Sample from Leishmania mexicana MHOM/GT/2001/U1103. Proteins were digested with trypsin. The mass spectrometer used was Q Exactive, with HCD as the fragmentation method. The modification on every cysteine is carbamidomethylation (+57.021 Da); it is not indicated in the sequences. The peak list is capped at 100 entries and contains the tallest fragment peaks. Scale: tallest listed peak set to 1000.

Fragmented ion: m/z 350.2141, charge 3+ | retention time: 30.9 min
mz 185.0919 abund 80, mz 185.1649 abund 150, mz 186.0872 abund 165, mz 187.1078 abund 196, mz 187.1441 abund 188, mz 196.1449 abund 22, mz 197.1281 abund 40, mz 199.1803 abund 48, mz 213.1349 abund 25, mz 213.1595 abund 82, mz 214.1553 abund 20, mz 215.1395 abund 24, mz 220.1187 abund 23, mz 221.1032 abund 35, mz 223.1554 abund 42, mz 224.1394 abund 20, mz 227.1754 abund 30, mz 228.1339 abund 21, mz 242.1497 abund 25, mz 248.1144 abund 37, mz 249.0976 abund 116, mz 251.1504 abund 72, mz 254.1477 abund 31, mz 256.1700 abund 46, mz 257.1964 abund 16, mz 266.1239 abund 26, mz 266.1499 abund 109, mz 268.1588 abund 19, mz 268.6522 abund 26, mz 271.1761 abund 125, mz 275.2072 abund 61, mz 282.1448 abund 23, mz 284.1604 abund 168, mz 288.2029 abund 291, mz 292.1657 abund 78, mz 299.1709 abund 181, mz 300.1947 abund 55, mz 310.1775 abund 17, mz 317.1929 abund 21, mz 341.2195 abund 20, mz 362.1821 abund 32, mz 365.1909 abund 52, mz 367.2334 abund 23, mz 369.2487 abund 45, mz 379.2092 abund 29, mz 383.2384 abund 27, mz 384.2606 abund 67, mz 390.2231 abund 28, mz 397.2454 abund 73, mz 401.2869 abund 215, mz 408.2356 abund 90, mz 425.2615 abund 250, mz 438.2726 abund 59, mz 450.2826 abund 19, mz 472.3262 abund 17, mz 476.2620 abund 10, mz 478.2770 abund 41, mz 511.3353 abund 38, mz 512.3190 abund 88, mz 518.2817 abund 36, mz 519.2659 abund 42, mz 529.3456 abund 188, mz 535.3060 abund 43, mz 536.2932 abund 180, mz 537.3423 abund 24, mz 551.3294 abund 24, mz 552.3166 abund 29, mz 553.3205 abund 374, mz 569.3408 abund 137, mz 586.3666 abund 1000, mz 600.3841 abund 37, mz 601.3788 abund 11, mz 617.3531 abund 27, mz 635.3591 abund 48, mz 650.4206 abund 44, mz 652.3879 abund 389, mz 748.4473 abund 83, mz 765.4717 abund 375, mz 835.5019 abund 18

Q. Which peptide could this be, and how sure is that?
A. PSVLVQHLR
ID confidence: 99%
Also possible: none

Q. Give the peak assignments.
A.
ion	m/z
b2	185.0919
y3^2	213.1349
b3-H2O	266.1499
y4-NH3^2	268.6522
y2-NH3	271.1761
b3	284.1604
y2	288.2029
internal LVQ	341.2195
internal VQH	365.1909
a4	369.2487
internal QHL	379.2092
y6^2	383.2384
b4	397.2454
y3-NH3	408.2356
y3	425.2615
internal LVQH	478.2770
y4-H2O	535.3060
y4-NH3	536.2932
y4	553.3205
y5-NH3	635.3591
y5	652.3879
y6-NH3	748.4473
y6	765.4717

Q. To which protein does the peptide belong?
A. Uncharacterized protein (LMXM_08_0960, E9AMH0), residues 287 to 295.